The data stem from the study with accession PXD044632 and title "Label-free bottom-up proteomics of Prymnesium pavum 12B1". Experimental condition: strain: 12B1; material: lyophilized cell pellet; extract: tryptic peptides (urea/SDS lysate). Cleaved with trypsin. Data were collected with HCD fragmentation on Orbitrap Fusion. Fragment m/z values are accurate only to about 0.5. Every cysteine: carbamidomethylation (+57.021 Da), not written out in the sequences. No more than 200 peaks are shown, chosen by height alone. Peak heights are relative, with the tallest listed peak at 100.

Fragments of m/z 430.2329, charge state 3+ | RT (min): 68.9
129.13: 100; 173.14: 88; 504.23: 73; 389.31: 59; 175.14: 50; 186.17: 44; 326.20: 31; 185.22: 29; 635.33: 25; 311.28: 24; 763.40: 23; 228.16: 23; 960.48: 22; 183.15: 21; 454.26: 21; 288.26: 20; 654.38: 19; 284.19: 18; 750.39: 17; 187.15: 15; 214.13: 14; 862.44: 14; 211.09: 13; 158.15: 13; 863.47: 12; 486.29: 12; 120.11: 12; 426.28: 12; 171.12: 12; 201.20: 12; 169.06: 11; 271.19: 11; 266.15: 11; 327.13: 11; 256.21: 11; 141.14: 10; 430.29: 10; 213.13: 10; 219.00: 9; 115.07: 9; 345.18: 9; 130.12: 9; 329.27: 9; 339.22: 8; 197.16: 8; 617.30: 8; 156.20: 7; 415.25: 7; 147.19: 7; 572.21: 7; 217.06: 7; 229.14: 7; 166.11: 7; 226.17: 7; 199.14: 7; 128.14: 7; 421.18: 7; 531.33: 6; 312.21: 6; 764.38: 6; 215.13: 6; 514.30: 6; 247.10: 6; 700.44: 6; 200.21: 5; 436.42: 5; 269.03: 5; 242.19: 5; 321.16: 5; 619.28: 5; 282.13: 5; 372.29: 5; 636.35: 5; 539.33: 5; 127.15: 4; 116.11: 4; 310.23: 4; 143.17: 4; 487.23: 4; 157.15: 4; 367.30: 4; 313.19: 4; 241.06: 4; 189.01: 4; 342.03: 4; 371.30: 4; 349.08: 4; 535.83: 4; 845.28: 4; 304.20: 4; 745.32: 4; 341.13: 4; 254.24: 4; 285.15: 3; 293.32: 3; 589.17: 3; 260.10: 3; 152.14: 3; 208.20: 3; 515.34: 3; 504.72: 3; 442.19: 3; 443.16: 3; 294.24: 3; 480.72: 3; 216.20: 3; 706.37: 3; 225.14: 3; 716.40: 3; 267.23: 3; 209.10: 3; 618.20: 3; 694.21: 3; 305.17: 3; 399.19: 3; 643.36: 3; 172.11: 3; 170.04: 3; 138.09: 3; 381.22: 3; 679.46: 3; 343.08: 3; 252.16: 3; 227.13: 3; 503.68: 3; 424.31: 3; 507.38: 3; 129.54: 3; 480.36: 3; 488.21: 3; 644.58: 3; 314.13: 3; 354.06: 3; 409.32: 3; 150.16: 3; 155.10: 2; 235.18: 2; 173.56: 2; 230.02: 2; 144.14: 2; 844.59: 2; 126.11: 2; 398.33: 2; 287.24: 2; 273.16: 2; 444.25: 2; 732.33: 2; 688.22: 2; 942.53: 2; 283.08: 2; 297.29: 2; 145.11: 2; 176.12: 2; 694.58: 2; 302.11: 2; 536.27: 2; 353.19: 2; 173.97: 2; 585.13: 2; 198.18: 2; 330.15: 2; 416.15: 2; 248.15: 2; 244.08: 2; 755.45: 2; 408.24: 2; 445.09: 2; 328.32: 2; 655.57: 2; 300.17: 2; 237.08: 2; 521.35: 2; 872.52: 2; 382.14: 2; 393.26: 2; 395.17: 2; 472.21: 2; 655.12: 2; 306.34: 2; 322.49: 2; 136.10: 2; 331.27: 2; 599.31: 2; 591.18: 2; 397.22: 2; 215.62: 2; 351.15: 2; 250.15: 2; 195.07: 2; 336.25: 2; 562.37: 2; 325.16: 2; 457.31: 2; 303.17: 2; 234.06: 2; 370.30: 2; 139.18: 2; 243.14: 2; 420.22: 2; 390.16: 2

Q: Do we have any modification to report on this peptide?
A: No, nothing to report.

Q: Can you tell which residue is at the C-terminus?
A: The residue is arginine (R).

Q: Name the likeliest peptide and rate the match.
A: SLKPLDMDTLR, 0.99

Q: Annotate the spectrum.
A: 175.14 is y1+, 288.26 is y2+, 389.31 is y3+, 504.23 is y4+, 635.33 is y5+, 750.39 is y6+, 960.48 is y8+, 201.20 is b2+, 329.27 is b3+, 426.28 is b4+, 214.13 is b4++, 539.33 is b5+, 654.38 is b6+, 158.15 is y1-NH3+, 271.19 is y2-NH3+, 486.29 is y4-H2O+, 183.15 is b2-H2O+, 311.28 is b3-H2O+, 173.14 is a2+, 390.16 is y3+ isotope